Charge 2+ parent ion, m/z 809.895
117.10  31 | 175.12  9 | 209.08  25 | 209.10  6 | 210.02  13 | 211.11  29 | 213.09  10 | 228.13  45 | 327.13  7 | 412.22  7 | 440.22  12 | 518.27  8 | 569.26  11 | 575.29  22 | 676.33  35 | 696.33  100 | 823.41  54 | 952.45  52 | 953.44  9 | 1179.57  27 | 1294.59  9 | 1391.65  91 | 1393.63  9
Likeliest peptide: VQPDGGLEFTGSAGAGR (99%)
Modifications: none
Chemical formula: C68H107N21O25
Monoisotopic mass: 1617.7747 Da
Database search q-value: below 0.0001
Source protein: DUF1989 domain-containing protein (RAM_13405, A0A9R0U807)
Protein positions: 189-205
Neutral mass: 1617.775 Da
Residues the ladder does not order: V1-Q2, G5-L7, S12-G16
Peaks accounted for: 175.12 (y1) | 518.27 (y6) | 575.29 (y7) | 676.33 (y8) | 823.41 (y9) | 952.45 (y10) | 1179.57 (y13) | 1294.59 (y14) | 1391.65 (y15) | 696.33 (y15^2) | 228.13 (b2) | 440.22 (b4) | 211.11 (b2-NH3) | 412.22 (a4) | 213.09 (internal PD) | 327.13 (internal PDGG)

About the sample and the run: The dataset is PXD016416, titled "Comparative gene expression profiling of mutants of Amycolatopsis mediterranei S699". The origin of the sample is Amycolatopsis mediterranei S699. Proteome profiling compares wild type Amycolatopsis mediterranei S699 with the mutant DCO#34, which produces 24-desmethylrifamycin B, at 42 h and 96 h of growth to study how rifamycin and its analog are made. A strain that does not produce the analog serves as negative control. The sample was digested using trypsin. The measurements were made on Q Exactive.